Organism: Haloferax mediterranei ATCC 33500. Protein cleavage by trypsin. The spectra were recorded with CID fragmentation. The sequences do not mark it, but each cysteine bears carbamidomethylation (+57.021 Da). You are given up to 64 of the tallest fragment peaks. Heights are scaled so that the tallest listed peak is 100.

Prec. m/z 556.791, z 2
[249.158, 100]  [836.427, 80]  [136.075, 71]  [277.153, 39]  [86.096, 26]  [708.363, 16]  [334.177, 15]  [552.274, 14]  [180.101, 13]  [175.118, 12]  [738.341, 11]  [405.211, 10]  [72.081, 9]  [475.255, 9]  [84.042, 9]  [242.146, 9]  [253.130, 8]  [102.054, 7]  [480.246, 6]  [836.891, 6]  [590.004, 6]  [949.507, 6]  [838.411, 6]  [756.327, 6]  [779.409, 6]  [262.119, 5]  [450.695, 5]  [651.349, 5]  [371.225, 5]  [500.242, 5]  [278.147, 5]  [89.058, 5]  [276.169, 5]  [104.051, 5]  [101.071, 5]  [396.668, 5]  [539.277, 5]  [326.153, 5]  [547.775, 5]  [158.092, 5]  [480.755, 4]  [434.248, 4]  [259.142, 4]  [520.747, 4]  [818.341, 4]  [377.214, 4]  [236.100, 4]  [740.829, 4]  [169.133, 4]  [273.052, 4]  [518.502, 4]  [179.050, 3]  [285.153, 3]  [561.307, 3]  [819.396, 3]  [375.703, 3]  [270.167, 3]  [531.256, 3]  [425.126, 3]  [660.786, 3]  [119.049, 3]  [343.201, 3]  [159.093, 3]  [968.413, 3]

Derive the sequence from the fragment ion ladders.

The precursor's neutral mass is 1111.567 Da, given m/z 556.791 and charge 2+.

Take water plus a proton (19.018) as the start and read the y series from the C-terminus:
y1 175.118: +156.100 = R
y2 276.169: +101.051 = T
y4 552.274: +276.105 = possibly E + F
y5 651.349: +99.075 = V
y? 779.409: +128.060 = possibly Q, or A + G
y? 836.427: +57.018 = G
y? 949.507: +113.080 = L/I
Spacing between the final y ion and MH+: 163.07 = Y

Stepping through the b ions from the N-terminus, beginning from a proton (1.007):
b2 277.153: +276.146 = possibly L/I + Y
b3 334.177: +57.024 = G
b4 405.211: +71.034 = A
b? 561.307: +156.096 = possibly R, or G + V
b? 708.363: +147.056 = F
What is left from the last b ion to MH+ less water: 386.20 = a gap, not read here

Across the two ladders, b 405.211 to the complement of y 651.349: 57.02 = G
Across the two ladders, b 708.363 to the complement of y 276.169: 129.05 = E

This spectrum was matched to YIGAGVFETR, which has a computed mass of 1111.566 Da. These steps cannot tell L from I.

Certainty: confident
Peak identities: 175.118 y1 | 276.169 y2 | 552.274 y4 | 651.349 y5 | 779.409 y7 | 836.427 y8 | 949.507 y9 | 475.255 y9++ | 277.153 b2 | 334.177 b3 | 405.211 b4 | 561.307 b6 | 708.363 b7 | 158.092 y1-NH3 | 259.142 b2-H2O | 819.396 b8-H2O | 249.158 a2 | 377.214 a4 | 547.775 parent-H2O++ | 285.153 internal-GAGV | 72.081 V immonium | 86.096 L/I immonium | 102.054 E immonium | 136.075 Y immonium